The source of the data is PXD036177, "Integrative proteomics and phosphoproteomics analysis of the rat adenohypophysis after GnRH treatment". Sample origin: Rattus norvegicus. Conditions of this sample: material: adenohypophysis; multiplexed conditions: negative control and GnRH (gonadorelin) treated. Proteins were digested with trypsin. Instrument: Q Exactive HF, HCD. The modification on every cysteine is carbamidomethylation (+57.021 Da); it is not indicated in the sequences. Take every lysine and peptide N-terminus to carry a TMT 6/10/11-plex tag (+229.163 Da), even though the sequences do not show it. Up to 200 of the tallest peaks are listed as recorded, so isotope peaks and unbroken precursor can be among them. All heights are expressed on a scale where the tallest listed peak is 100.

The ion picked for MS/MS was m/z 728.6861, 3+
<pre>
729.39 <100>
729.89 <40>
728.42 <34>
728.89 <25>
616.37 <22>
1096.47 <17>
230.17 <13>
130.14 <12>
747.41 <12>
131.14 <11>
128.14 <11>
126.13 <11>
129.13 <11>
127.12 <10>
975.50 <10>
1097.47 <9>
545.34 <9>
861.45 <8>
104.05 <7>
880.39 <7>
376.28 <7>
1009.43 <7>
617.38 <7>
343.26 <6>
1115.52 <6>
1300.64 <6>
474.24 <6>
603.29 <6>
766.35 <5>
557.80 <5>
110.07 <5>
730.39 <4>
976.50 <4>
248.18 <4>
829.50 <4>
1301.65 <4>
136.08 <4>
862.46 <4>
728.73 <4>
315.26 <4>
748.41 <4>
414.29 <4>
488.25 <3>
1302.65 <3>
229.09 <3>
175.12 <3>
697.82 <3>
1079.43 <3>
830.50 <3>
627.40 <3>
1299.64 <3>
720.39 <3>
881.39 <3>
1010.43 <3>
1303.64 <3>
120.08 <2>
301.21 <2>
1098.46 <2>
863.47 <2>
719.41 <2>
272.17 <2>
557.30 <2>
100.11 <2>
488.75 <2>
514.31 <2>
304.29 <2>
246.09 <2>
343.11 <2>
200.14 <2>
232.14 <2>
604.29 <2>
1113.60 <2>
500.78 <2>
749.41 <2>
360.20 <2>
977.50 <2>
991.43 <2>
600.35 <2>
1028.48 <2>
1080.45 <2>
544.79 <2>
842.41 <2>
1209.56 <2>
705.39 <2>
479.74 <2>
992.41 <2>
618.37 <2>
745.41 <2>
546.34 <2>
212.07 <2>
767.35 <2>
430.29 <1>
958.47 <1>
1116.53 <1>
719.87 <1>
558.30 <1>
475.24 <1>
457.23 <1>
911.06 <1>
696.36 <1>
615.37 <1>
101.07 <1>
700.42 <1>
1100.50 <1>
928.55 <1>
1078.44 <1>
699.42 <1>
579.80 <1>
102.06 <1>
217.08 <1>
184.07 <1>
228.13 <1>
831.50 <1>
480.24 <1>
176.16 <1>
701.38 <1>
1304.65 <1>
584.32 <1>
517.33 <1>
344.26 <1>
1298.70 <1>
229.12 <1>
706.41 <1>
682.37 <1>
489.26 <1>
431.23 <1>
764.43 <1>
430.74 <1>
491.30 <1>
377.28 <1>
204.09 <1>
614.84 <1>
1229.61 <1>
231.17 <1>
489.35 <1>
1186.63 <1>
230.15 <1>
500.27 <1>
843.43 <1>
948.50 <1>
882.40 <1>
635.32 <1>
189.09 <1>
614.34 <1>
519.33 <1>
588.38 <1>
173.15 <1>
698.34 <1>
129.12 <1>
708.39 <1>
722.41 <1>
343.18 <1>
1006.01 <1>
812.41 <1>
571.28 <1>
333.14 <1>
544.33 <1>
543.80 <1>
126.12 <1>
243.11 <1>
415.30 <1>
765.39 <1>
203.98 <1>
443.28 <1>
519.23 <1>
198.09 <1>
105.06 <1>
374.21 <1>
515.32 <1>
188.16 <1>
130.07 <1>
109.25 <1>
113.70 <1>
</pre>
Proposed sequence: ALMAMNNLSENYENQGR
Probability correct: 0.99
Alternative assignments: none found
Formula: C87[13C]4H147N26[15N]O31S2; Precursor error: +2.9 ppm; Cleavages seen: 16 of 16; From protein: Armadillo repeat containing, X-linked 2 (Armcx2, A0A8I5ZLU9); Measured neutral mass: 2183.036 Da; Order not shown by the fragments: none
Assigned peaks:
Imm-Q 101.07
Imm-E 102.06
Imm-M 104.05
Imm-M M+1 105.06
reporter 126.12
reporter 126.13
reporter 127.12
reporter 128.14
reporter 129.13
reporter 130.14
reporter 131.14
Imm-Y 136.08
y1 175.12
int SE-CO 189.09
int SE 217.08
int NN 229.09
intact tag 230.17
intact tag M+1 231.17
y2 232.14
int NQ 243.11
int MN 246.09
b1 301.21
y3-NH3 343.18
y3 360.20
b2 414.29
b2 M+1 415.30
y4 474.24
a3 517.33
b3 545.34
b3 M+1 546.34
a4 588.38
y5 603.29
y5 M+1 604.29
b4 616.37
b4 M+1 617.38
b5 747.41
b5 M+1 748.41
y6 766.35
y6 M+1 767.35
b6 861.45
b6 M+1 862.46
y7 880.39
y7 M+1 881.39
y7 M+2 882.40
b7-NH3 958.47
b7 975.50
b7 M+1 976.50
b7 M+2 977.50
y8-H2O 991.43
y8-NH3 992.41
y8 1009.43
y8 M+1 1010.43
y9-NH3 1079.43
y9 1096.47
y9 M+1 1097.47
y9 M+2 1098.46
y10 1209.56